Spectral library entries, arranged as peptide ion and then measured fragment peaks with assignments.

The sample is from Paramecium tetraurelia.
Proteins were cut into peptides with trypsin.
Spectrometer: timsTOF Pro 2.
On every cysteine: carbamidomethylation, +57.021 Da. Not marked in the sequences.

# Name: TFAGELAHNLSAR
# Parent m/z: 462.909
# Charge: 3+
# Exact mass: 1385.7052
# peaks
    ion 101.071: 67 (internal AG-CO)
    ion 102.055: 64 (imm E)
    ion 110.071: 52 (imm H)
    ion 120.081: 377 (imm F)
    ion 129.066: 47 (internal AG)
    ion 129.102: 66
    ion 130.087: 32
    ion 136.075: 150
    ion 143.118: 35
    ion 147.112: 35
    ion 167.055: 40
    ion 175.118: 157 (y1+)
    ion 176.106: 35
    ion 180.995: 37
    ion 187.071: 37 (internal GE)
    ion 191.117: 49
    ion 200.140: 40
    ion 221.128: 999 (a2+)
    ion 249.122: 186 (b2+)
    ion 258.108: 145 (internal AGE)
    ion 276.258: 32
    ion 300.156: 50 (internal GEL)
    ion 333.186: 61 (y3+)
    ion 345.303: 37
    ion 347.061: 41
    ion 359.026: 279
    ion 371.027: 42
    ion 372.867: 48
    ion 429.090: 55
    ion 446.272: 51 (y4+)
    ion 491.611: 44
    ion 560.317: 353 (y5+)
    ion 562.282: 47 (b11-H2O++)
    ion 569.798: 213 (y11++)
    ion 687.161: 50
    ion 697.370: 541 (y6+)
    ion 768.405: 370 (y7+)
    ion 859.166: 106
    ion 881.486: 95 (y8+)
    ion 914.138: 62
$$$$
Match probability: 99%

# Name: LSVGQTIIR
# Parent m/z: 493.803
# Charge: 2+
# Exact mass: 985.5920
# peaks
    ion 109.120: 37
    ion 119.815: 39
    ion 120.080: 535
    ion 120.726: 39
    ion 129.102: 42
    ion 136.066: 48
    ion 136.075: 999
    ion 173.128: 251 (a2+)
    ion 175.119: 87 (y1+)
    ion 201.122: 187 (b2+)
    ion 226.078: 45
    ion 226.619: 51
    ion 244.092: 54
    ion 246.074: 47
    ion 255.852: 48
    ion 268.162: 50
    ion 283.142: 58
    ion 288.202: 72 (y2+)
    ion 310.211: 68
    ion 339.238: 73
    ion 353.402: 56
    ion 396.255: 99
    ion 448.823: 53
    ion 452.831: 60
    ion 457.555: 64
    ion 461.238: 73
    ion 462.227: 63
    ion 502.334: 97 (y4+)
    ion 575.276: 373
    ion 594.394: 417
    ion 630.391: 87 (y5+)
    ion 687.410: 846 (y6+)
    ion 722.345: 378
    ion 757.461: 212
    ion 786.475: 557 (y7+)
    ion 873.506: 436 (y8+)
    ion 885.404: 417
$$$$
Match probability: 99%

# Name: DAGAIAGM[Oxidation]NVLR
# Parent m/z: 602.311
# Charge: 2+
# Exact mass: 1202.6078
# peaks
    ion 84.045: 38
    ion 84.081: 37
    ion 86.097: 455 (imm L/I)
    ion 97.473: 52
    ion 120.081: 134
    ion 133.060: 131
    ion 136.075: 106
    ion 159.076: 63 (a2+)
    ion 175.118: 137 (y1+)
    ion 187.072: 120 (b2+)
    ion 228.097: 37
    ion 233.128: 38
    ion 242.150: 69 (internal GAI)
    ion 244.092: 616 (b3+)
    ion 288.201: 59 (y2+)
    ion 315.129: 614 (b4+)
    ion 345.222: 135
    ion 428.215: 50 (b5+)
    ion 501.310: 45 (y4+)
    ion 504.660: 165
    ion 528.773: 45
    ion 641.373: 330 (y6-CH4SO+)
    ion 648.344: 42 (y5+)
    ion 661.322: 63
    ion 703.758: 42
    ion 705.368: 387 (y6+)
    ion 706.359: 63
    ion 712.403: 575 (y7-CH4SO+)
    ion 745.370: 41
    ion 776.406: 999 (y7+)
    ion 825.484: 296
    ion 889.487: 266 (y8+)
    ion 953.546: 49 (y10-CH4SO+)
    ion 958.387: 58
    ion 959.486: 70
    ion 982.468: 50
    ion 1021.665: 59
    ion 1092.146: 49
    ion 1106.531: 81
    ion 1203.588: 412
$$$$
Match probability: 99%

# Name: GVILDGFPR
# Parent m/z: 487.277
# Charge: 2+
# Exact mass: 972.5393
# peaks
    ion 70.065: 23 (imm P)
    ion 72.081: 102 (imm V)
    ion 72.129: 17
    ion 86.097: 999 (imm L/I)
    ion 103.061: 18
    ion 120.080: 113 (imm F)
    ion 120.319: 18
    ion 129.102: 267 (a2+)
    ion 132.762: 18
    ion 136.075: 120
    ion 157.096: 123 (b2+)
    ion 175.118: 75 (y1+)
    ion 199.179: 151 (internal IL-CO)
    ion 225.158: 43
    ion 227.174: 35 (internal IL)
    ion 255.144: 112 (y2-NH3+)
    ion 257.069: 33
    ion 262.509: 22
    ion 270.180: 162 (b3+)
    ion 272.169: 45 (y2+)
    ion 312.885: 204
    ion 330.893: 184
    ion 370.828: 130
    ion 388.841: 555
    ion 400.921: 25
    ion 406.852: 276
    ion 445.407: 28
    ion 449.189: 48
    ion 476.260: 428 (y4+)
    ion 591.284: 706 (y5+)
    ion 670.929: 34
    ion 704.368: 462 (y6+)
    ion 778.604: 37
    ion 817.449: 183 (y7+)
$$$$
Match probability: 99%

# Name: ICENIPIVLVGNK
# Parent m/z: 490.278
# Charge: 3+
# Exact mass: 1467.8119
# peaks
    ion 114.094: 71
    ion 129.101: 309 (y1-H2O+)
    ion 147.111: 103 (y1+)
    ion 183.148: 539 (internal IP-CO)
    ion 185.164: 132
    ion 199.179: 77
    ion 211.143: 331 (internal IP)
    ion 226.117: 87
    ion 229.174: 79
    ion 244.093: 113 (internal EN)
    ion 248.433: 88
    ion 254.704: 80
    ion 263.139: 88
    ion 274.121: 331 (b2+)
    ion 310.211: 119 (internal PIV)
    ion 313.033: 122
    ion 316.889: 89
    ion 318.176: 676 (y3+)
    ion 392.848: 200
    ion 404.119: 151 (internal CEN)
    ion 417.245: 783 (y4+)
    ion 450.891: 199
    ion 517.205: 961 (b4+)
    ion 530.328: 771 (y5+)
    ion 602.294: 198 (a5+)
    ion 629.394: 999 (y6+)
    ion 630.293: 910 (b5+)
    ion 630.382: 174
    ion 727.331: 141 (b6+)
    ion 768.120: 118
    ion 779.755: 232
    ion 839.527: 237 (y8+)
    ion 1392.169: 188
$$$$
Match probability: 99%